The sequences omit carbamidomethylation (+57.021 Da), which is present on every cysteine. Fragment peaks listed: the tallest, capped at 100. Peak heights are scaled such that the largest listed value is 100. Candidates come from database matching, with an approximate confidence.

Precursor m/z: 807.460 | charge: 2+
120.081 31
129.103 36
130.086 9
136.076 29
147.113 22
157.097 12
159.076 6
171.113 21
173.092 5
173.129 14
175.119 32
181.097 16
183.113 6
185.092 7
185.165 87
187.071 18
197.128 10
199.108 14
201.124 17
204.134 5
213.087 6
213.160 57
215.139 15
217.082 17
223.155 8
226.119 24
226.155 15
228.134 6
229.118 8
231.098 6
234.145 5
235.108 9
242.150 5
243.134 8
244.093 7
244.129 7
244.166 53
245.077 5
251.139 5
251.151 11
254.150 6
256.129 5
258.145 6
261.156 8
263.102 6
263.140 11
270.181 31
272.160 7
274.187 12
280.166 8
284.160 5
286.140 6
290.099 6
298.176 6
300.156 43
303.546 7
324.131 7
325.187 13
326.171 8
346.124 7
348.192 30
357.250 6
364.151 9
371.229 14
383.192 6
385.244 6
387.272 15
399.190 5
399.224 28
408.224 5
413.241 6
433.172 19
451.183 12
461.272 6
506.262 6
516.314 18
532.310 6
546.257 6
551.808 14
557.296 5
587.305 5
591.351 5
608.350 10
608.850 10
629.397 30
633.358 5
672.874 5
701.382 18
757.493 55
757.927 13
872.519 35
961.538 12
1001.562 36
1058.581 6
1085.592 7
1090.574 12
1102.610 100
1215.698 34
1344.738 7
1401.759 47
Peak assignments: 159.076: GE-CO internal | 171.113: LG internal | 175.119: y1 | 185.165: a2 | 187.071: GE internal | 197.128: IT-H2O internal | 213.087: TE-H2O internal | 213.160: b2 | 215.139: IT internal | 217.082: ED-CO internal | 231.098: TE internal | 243.134: EI internal | 244.129: DK internal | 245.077: ED internal | 270.181: b3 | 274.187: y2 | 300.156: LGE internal | 346.124: TED internal | 371.229: a4 | 387.272: y3 | 399.224: b4 | 413.241: LGEI internal | 516.314: y4 | 551.808: y9^2 | 608.350: y10^2 | 608.850: y10^2 13C | 629.397: y5 | 672.874: y11^2 | 701.382: y12^2 | 757.493: y6 | 757.927: y13^2 | 872.519: y7 | 1001.562: y8 | 1085.592: y9-NH3 | 1102.610: y9 | 1215.698: y10 | 1344.738: y11 | 1401.759: y12
Sequence: VLGEITEDKLEIVR (almost certain)
Modified residues: none
Molecular formula: C71H124N18O24
Protein: GMP synthase [glutamine-hydrolyzing] (guaA, P64296)
Observed mass: 1612.905 Da

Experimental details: The sample was sourced from Staphylococcus aureus. The sample: strain: SA191REV (sequence type 239); material: cells; medium: LB. Digestion: trypsin. Analysis was carried out on Q Exactive HF.